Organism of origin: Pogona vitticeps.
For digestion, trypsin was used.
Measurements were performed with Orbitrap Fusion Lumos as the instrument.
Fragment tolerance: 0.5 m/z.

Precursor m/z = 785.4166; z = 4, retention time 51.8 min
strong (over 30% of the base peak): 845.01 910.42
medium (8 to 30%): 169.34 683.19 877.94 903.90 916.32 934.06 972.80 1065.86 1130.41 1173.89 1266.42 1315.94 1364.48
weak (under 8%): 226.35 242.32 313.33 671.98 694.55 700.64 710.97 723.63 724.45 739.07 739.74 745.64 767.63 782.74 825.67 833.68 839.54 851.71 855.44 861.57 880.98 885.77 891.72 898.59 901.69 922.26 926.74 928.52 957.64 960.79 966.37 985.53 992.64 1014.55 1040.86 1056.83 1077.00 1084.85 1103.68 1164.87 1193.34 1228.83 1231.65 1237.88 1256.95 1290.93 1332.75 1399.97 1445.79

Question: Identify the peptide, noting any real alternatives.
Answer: VSGPAPVGQSEWLEQKLTKSDRPELTSAK [99%]

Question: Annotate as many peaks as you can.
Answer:
745.64 y_7
901.69 y_8
1103.68 y_10
1231.65 y_11
1332.75 y_12
1445.79 y_13
723.63 y_13(2+)
851.71 y_15(2+)
916.32 y_16(2+)
972.80 y_17(2+)
1065.86 y_18(2+)
1130.41 y_19(2+)
1173.89 y_20(2+)
1266.42 y_22(2+)
1315.94 y_23(2+)
877.94 y_23(3+)
1364.48 y_24(2+)
1399.97 y_25(2+)
169.34 b_2-H2O
903.90 b_17(2+) or y_24-H2O(3+)

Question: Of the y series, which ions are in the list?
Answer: y7, y8, y10, y11, y12, y13, y15, y16, y17, y18, y19, y20, y22, y23, y24 and y25.